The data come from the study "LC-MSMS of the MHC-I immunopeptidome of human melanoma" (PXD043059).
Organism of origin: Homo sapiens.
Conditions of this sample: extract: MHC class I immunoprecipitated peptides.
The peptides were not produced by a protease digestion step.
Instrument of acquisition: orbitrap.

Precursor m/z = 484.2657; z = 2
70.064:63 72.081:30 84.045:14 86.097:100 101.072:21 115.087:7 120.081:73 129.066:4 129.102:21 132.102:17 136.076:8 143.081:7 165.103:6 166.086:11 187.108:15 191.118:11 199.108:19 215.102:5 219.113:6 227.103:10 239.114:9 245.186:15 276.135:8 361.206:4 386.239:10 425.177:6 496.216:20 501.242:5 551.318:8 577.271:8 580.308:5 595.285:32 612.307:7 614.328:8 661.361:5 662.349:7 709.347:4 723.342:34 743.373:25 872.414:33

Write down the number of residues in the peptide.
9 residues in total.

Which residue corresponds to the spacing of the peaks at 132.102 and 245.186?
A residue mass of 113.084, that of leucine or isoleucine (L/I), matches the observed gap of 113.084.

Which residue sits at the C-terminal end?
L/I, that is, leucine or isoleucine.

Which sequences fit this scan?
THGEAVQLL (firm, 99%)

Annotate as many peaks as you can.
72.08: imm(V), 84.05: imm(E-H2O), 86.10: imm(L/I), 101.07: imm(Q), 132.10: y1, 239.11: b2, 245.19: y2, 425.18: b4, 496.22: b5, 577.27: b6-H2O, 595.29: b6, 723.34: b7

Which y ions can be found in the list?
y1 and y2.

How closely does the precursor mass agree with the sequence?
A theoretical m/z of 484.2640 puts the error at +3.5 ppm.